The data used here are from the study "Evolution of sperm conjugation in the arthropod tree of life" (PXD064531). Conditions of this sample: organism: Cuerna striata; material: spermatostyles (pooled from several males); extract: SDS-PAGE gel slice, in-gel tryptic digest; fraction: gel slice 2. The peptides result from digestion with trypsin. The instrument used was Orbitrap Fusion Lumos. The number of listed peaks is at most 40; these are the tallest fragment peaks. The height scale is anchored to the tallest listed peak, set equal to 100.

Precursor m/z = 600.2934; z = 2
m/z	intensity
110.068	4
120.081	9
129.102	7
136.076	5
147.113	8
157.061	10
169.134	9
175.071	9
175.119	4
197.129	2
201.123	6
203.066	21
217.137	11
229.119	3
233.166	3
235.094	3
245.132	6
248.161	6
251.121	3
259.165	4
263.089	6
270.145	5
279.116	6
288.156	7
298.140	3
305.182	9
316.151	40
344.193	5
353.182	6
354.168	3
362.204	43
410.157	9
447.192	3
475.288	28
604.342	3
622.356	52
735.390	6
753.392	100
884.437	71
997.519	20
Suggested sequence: SDLMMFIGGTK, probability 99%
Modified residues: none
Molecular formula: C52H86N12O16S2
Error: -0.3 ppm
Explained intensity: 90%
Backbone bonds with an ion: 9 of 10
Protein: Autophagy-related protein 16 domain-containing protein (g.23178, A0A1B6H368)
Measured neutral mass: 1198.572 Da
Residues whose order the peaks leave open: S1-D2
Assignments: 753.392 = y7+, 884.437 = y8+, 622.356 = y6+, 362.204 = y4+, 316.151 = b3+, 475.288 = y5+, 203.066 = b2+, 997.519 = y9+, 217.137 = internal-LM-CO, 305.182 = y3+, 175.071 = a2+, 410.157 = internal-MMF, 120.081 = imm. F, 147.113 = y1+, 288.156 = a3+, 129.102 = y1-H2O+, 263.089 = internal-MM, 245.132 = internal-LM, 735.390 = y7-H2O+, 201.123 = internal-DL-CO, 248.161 = y2+, 279.116 = internal-MF, 344.193 = y4-H2O+, 251.121 = internal-MF-CO, 447.192 = b4+, 229.119 = internal-DL, 604.342 = y6-H2O+, 298.140 = b3-H2O+, 235.094 = internal-MM-CO